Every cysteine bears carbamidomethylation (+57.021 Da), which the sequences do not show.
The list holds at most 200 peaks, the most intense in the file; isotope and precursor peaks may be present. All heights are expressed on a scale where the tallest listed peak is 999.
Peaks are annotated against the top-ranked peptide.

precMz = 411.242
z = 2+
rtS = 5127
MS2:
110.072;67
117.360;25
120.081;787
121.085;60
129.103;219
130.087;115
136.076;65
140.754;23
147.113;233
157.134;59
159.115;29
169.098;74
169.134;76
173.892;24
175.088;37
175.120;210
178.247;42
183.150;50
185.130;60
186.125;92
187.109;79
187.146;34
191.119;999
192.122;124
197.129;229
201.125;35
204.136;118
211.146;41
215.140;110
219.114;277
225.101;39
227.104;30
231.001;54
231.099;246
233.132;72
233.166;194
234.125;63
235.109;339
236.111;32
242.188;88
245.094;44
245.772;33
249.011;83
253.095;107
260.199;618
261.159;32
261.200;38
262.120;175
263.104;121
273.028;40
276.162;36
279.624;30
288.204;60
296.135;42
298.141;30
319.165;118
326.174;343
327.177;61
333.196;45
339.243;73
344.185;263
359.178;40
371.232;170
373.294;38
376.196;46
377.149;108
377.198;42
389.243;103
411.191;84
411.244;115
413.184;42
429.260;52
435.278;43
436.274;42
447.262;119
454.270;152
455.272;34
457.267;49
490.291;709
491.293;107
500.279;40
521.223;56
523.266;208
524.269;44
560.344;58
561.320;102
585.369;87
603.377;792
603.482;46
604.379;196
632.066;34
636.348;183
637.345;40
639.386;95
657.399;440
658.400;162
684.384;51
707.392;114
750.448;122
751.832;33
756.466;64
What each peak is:
y1 +K: 147.113
y2 +I: 260.199
y3 +E: 389.243
y4 +T: 490.291
y5 +I: 603.377
y6 +F: 750.448
b2 +AF: 219.114
y1-H2O: 129.103
y1-NH3: 130.087
y2-H2O: 242.188
y3-H2O: 371.232
y5-H2O: 585.369
a2: 191.119
precursor^2+: 411.244
internal IT-CO: 187.146
internal IT-H2O: 197.129
internal IT: 215.140
internal TE: 231.099
internal FI-CO: 233.166
internal FI: 261.159
internal ITE-H2O: 326.174
internal ITE: 344.185
internal ITEI: 457.267
F immonium: 120.081
F immonium iso1: 121.085
a2 iso1: 192.122
y2 iso1: 261.200
internal ITE-H2O iso1: 327.177
y4 iso1: 491.293
y5 iso1: 604.379
Putative IDs:
  AFITEIK [99%]
Chemical formula: C39H64N8O11
Share of listed intensity explained: 58%
Source protein: Protein transport protein Sec24C (sec-24.1, Q19371)
Protein positions: 818-824
Protein's organism: Caenorhabditis elegans
Precursor neutral mass: 820.469 Da
Further peaks fit a co-eluting peptide: VDFNVPLKDGK [z=3] - y2 204.136, y3 319.165, y4 447.262, y5 560.344, y6 657.399, y7 756.466

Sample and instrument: The sample was prepared from Caenorhabditis elegans. Recorded for this sample: material: whole body; genotype: wild type; treatment: Pseudomonas lurida MYb11; time: 12 h post L4 (young adult); medium: peptone-free medium plates. Digested with trypsin. Acquisition: HCD on Orbitrap Fusion Lumos.